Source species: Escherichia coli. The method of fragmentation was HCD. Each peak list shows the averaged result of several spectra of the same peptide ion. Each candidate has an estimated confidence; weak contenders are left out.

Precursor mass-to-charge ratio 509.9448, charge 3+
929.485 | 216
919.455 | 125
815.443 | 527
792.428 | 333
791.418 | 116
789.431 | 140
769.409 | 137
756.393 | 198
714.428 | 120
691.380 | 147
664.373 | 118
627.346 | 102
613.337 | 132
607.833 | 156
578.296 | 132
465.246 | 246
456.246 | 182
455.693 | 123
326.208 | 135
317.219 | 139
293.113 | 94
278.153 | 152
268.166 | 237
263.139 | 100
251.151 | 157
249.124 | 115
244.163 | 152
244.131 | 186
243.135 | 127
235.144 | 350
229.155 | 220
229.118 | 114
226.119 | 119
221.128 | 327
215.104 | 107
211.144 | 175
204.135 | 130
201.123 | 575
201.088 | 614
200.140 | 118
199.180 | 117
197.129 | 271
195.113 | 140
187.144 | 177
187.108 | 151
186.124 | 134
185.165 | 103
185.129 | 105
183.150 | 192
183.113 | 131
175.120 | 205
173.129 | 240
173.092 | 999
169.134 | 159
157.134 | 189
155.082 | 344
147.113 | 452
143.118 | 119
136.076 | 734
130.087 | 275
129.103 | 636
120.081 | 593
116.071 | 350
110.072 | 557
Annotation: a2 (173.092); y1-H2O (129.103); b2 (201.088); imm(H) (110.072); y1 (147.113); y7 (792.428); y1-NH3 (130.087); y8^2+ (465.246); y8 (929.485); y8-H2O^2+ (456.246); y11^2+ (607.833); y2 (278.153); y6 (691.380); y5 (578.296); y12^2+ (664.373)
ID: AELTALHTLTAQMK
Reliability: 0.99
PTMs: none
Elemental formula: C66H114N18O21S
Calculated monoisotopic mass: 1526.8127 Da
Matched intensity: 35%
Residues the ladder does not order: A1-E2, T4-L6, T10-Q12